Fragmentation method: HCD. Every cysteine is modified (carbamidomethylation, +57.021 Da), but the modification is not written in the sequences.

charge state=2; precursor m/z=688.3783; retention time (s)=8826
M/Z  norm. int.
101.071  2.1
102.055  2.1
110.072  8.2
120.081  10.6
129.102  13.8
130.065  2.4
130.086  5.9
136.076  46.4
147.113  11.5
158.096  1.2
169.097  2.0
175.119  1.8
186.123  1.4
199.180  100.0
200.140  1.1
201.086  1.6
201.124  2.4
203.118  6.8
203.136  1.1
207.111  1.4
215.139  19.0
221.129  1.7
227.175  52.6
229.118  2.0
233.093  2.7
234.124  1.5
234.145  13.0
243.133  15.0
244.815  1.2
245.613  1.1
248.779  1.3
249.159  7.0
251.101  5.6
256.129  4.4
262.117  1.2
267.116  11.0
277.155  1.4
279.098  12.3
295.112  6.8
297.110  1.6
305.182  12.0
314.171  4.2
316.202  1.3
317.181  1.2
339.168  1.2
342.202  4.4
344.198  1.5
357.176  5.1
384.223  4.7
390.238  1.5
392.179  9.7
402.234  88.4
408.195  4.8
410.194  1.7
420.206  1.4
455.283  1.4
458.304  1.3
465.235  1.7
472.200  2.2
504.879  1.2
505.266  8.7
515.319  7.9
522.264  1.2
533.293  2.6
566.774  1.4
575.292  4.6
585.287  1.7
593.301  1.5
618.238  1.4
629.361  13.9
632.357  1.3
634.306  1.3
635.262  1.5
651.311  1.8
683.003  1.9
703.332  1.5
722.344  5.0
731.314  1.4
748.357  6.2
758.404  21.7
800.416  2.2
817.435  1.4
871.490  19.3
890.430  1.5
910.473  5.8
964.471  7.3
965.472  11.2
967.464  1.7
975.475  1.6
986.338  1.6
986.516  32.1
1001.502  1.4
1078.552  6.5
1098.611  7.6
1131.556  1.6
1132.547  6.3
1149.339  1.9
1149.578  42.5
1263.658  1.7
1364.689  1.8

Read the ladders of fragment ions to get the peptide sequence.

Precursor at m/z 688.3783 and 2+, hence neutral mass 1374.742 Da.

With water plus a proton (19.018) as the starting point, the y ladder from the C-terminus reads:
y1 147.113: +128.095 = K
y2 234.145: +87.032 = S
y3 305.182: +71.037 = A
y4 402.234: +97.052 = P
y5 515.319: +113.085 = L/I
y6 629.361: +114.042 = N
y7 758.404: +129.043 = E
y8 871.490: +113.086 = L/I
y9 986.516: +115.026 = D
y10 1149.578: +163.062 = Y
Intact peptide (MH+) less the final y ion: 226.17 = a mass that would fit L/I + L/I

Reading from the N-terminal end, the b series starts at a proton (1.007):
b2 227.175: +226.168 = a mass that would fit L/I + L/I
b3 390.238: +163.063 = Y
b4 505.266: +115.028 = D

Putting the steps together: [226.168]YDLENLPASK. This is not a full sequence. L stands for leucine or isoleucine, which have the same mass.

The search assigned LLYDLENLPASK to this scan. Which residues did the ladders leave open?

The gap of 226.168 is LL, calculated 226.168.
The peptide's calculated mass is 1374.739 Da.

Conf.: 0.99
Annotation: {"147.113": "y1", "234.145": "y2", "305.182": "y3", "402.234": "y4", "515.319": "y5", "629.361": "y6", "758.404": "y7", "871.490": "y8", "986.516": "y9", "1149.578": "y10", "575.292": "y10^2", "227.175": "b2", "390.238": "b3", "505.266": "b4", "129.102": "y1-H2O", "130.086": "y1-NH3", "384.223": "y4-H2O", "1132.547": "y10-NH3", "566.774": "y10-NH3^2", "199.180": "a2", "169.097": "PA internal", "201.124": "DL-CO internal", "215.139": "LE-CO internal", "229.118": "DL internal", "243.133": "LE internal", "249.159": "LY-CO internal", "251.101": "YD-CO internal", "256.129": "PAS internal", "277.155": "LY internal", "279.098": "YD internal", "339.168": "LEN-H2O internal", "357.176": "LEN internal", "392.179": "LYD internal", "102.055": "Imm-E", "136.076": "Imm-Y"}